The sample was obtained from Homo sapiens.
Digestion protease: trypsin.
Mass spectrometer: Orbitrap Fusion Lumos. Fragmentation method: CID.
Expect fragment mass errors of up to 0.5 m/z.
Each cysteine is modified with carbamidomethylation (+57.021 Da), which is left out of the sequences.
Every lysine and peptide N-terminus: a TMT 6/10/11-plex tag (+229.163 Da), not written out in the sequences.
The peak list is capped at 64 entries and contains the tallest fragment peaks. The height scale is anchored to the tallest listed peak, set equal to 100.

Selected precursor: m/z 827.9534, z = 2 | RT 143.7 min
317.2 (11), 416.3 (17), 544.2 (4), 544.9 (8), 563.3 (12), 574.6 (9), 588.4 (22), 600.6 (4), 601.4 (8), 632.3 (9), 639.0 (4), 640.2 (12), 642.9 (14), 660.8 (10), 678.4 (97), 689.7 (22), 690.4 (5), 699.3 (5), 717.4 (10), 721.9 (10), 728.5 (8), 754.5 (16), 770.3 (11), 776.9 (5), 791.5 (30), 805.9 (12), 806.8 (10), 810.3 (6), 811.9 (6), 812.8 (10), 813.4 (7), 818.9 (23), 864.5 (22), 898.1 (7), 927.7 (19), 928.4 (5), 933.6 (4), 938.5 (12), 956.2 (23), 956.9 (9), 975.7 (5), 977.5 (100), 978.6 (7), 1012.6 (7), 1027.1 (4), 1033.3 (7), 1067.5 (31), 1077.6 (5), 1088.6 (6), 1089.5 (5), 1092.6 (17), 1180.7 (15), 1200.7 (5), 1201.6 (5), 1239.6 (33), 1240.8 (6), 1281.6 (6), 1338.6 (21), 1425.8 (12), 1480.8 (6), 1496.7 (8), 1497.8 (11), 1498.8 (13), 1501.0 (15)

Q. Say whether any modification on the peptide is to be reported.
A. No, nothing to report.

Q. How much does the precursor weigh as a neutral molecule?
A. Evaluating 2 × (m/z − 1.00728) gives 1653.892 Da.

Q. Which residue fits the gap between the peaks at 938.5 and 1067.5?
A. The spacing comes out at 129.0. That corresponds to glutamate (E), residue mass 129.0.

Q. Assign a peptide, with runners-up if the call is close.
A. SVFDIFELTGAAR, probability 0.99

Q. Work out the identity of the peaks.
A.
  317.2 y3 or b1
  416.3 b2
  563.3 b3
  588.4 y6
  678.4 b4
  699.3 y7-H2O
  717.4 y7
  791.5 b5
  818.9 p-H2O^2
  864.5 y8
  938.5 b6
  977.5 y9
  978.6 y9+i
  1067.5 b7
  1092.6 y10
  1180.7 b8
  1239.6 y11
  1240.8 y11+i
  1281.6 b9
  1338.6 y12 or b10
  1480.8 b12